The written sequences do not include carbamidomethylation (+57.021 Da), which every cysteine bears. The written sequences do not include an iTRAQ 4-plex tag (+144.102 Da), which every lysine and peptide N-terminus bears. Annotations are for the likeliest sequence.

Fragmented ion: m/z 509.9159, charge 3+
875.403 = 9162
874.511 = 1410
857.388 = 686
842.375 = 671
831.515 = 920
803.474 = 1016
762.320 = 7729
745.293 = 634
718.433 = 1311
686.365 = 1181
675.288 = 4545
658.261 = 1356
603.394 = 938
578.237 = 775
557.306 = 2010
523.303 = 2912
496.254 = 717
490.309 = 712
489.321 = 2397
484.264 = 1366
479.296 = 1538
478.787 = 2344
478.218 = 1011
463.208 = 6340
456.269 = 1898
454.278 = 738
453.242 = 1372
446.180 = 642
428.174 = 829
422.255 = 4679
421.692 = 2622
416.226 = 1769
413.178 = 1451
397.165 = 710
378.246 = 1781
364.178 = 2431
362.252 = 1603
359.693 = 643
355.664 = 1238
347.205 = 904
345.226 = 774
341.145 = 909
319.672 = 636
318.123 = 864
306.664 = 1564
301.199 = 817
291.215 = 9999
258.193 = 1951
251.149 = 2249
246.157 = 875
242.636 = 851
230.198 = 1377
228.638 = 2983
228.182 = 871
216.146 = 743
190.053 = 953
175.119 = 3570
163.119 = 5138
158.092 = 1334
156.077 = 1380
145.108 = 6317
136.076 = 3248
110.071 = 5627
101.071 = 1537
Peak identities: 291.215 [y1], 422.255 [y2], 523.303 [y3], 686.365 [y4], 246.157 [b1], 347.205 [b2], 484.264 [b3], 242.636 [b3^2], 306.664 [b4^2], 364.178 [b5^2], 842.375 [b6], 421.692 [b6^2], 355.664 [b5-NH3^2], 413.178 [b6-NH3^2], 456.269 [a3], 101.071 [imm. Q], 110.071 [imm. H], 136.076 [imm. Y], 145.108 [tag ion]
Peptide: TTHQDDYTMK
Conf.: confident
Modifications: only the fixed ones
Calculated mass: 1526.7279 Da
Matched intensity: 38%
From protein: Stabilizer of axonemal microtubules 1 (Saxo1, B1AXP3)
Residues: 173-182

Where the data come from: The sample under study is from Mus musculus. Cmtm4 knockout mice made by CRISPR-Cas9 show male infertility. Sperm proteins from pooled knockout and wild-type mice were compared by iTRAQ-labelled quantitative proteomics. Experimental condition: material: sperm; itraq mix: Cmtm4 knockout and wild type. The sample was digested using trypsin. Spectra from Q Exactive.